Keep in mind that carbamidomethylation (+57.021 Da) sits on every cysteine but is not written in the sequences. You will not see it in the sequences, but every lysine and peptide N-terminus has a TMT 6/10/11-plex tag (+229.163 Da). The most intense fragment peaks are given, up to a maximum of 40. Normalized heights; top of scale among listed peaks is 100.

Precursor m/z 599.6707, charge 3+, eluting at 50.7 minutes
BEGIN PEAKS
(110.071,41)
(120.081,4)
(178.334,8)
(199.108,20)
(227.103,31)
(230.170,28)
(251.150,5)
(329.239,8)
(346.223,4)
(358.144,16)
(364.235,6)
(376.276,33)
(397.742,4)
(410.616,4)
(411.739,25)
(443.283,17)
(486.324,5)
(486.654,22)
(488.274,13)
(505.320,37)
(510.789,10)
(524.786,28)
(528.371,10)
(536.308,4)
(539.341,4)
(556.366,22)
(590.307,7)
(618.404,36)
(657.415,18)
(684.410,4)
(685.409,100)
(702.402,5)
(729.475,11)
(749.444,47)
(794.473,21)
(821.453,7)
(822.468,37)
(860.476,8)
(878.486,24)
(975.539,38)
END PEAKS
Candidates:
1) VNLEHPEMLEK, probability 0.99
Mods: only the fixed ones | Error: -0.3 ppm | Cleavages seen: 10 of 10 | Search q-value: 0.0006 | Source protein: Glutathione S-transferase kappa 1 (GSTK1, Q9Y2Q3) | Position in protein: 106-116 | Organism: Homo sapiens | Measured neutral mass: 1795.990 Da
Labelled peaks:
| m/z | ion |
|---|---|
| 110.071 | H immonium |
| 199.108 | internal PE-CO |
| 227.103 | internal PE |
| 230.170 | intact tag |
| 329.239 | b1 |
| 358.144 | internal PEM |
| 376.276 | y1 |
| 411.739 | b5 2+ |
| 443.283 | b2 |
| 488.274 | y6 2+ |
| 505.320 | y2 |
| 524.786 | b7 2+ |
| 528.371 | a3 |
| 539.341 | b3-NH3 |
| 556.366 | b3 |
| 590.307 | b8 2+ |
| 618.404 | y3 |
| 657.415 | a4 |
| 685.409 | b4 |
| 749.444 | y4 |
| 794.473 | a5 |
| 822.468 | b5 |
| 860.476 | y5-H2O |
| 878.486 | y5 |
| 975.539 | y6 |

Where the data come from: Taxonomy: Homo sapiens. Experimental condition: material: cultured cells. Cleavage enzyme: trypsin. Note that the data were acquired on Orbitrap Fusion Lumos with HCD fragmentation.